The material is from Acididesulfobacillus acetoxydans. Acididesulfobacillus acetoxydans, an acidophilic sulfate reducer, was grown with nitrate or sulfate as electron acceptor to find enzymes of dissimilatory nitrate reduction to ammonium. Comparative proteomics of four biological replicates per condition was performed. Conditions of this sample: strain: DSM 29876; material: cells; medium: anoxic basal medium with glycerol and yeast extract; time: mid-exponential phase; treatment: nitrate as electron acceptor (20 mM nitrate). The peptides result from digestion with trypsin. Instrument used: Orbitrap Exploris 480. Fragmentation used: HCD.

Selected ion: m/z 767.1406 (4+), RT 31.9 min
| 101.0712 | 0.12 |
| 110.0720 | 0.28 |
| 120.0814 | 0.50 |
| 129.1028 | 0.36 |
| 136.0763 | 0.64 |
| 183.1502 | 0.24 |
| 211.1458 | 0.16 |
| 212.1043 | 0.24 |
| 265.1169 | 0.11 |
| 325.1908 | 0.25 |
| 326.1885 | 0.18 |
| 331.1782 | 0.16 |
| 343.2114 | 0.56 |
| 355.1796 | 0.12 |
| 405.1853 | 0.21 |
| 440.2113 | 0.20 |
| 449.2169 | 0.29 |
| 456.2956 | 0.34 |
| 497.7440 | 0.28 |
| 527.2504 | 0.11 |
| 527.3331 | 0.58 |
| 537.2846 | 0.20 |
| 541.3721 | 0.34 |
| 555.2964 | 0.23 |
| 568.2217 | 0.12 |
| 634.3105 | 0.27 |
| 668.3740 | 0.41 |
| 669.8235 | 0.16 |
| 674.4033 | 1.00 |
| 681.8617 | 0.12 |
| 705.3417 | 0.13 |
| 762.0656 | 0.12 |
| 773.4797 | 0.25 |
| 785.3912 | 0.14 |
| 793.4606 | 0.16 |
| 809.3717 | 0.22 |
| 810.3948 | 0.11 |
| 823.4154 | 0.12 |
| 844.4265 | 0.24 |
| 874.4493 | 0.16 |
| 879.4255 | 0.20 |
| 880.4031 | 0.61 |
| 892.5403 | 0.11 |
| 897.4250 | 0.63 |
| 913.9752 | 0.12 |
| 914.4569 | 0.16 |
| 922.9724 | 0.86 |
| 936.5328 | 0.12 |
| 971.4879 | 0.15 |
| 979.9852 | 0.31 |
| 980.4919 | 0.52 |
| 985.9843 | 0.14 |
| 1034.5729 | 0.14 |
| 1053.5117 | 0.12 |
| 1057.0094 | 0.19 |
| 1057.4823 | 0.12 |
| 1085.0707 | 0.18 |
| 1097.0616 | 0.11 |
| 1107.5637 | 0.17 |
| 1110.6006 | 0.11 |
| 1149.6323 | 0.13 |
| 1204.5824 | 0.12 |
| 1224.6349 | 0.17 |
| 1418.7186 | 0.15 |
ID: QGDFHIGAAPINPSELGHNSSYVFALPAR - very high
Modifications: none | Elemental formula: C138H205N39O41 | Share of listed intensity explained: 68% | Bonds covered: 14 of 28 | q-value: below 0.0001 | Source protein: Antirepressor regulating drug resistance protein (DEACI_0897, A0A8S0Y225) | Protein's organism: Acididesulfobacillus acetoxydans | Order not fixed by the main ion series: Q1-A9, S14-L16, G17-H18, P27-R29
Assigned peaks:
| m/z | ion |
|---|---|
| 101.0712 | a1 |
| 110.0720 | imm. H |
| 120.0814 | imm. F |
| 136.0763 | imm. Y |
| 183.1502 | internal PI-CO |
| 211.1458 | internal PI |
| 212.1043 | internal NP |
| 325.1908 | internal PIN |
| 326.1885 | y3-NH3 |
| 343.2114 | y3 |
| 405.1853 | b8-NH3 2+ |
| 440.2113 | b9-H2O 2+ |
| 449.2169 | b9 2+ |
| 456.2956 | y4 |
| 497.7440 | b10 2+ |
| 527.3331 | y5 |
| 568.2217 | b5-NH3 |
| 674.4033 | y6 |
| 773.4797 | y7 |
| 874.4493 | y16 2+ |
| 880.4031 | b9-NH3 |
| 897.4250 | b9 |
| 913.9752 | y17-H2O 2+ |
| 914.4569 | y17-NH3 2+ |
| 922.9724 | y17 2+ |
| 936.5328 | y8 |
| 971.4879 | y18-NH3 2+ |
| 979.9852 | y18 2+ |
| 980.4919 | y18 2+ M+1 |
| 1085.0707 | y20 2+ |
| 1107.5637 | b11 |
| 1110.6006 | y10 |
| 1204.5824 | b12-NH3 |
| 1224.6349 | y11 |
| 1418.7186 | y13 |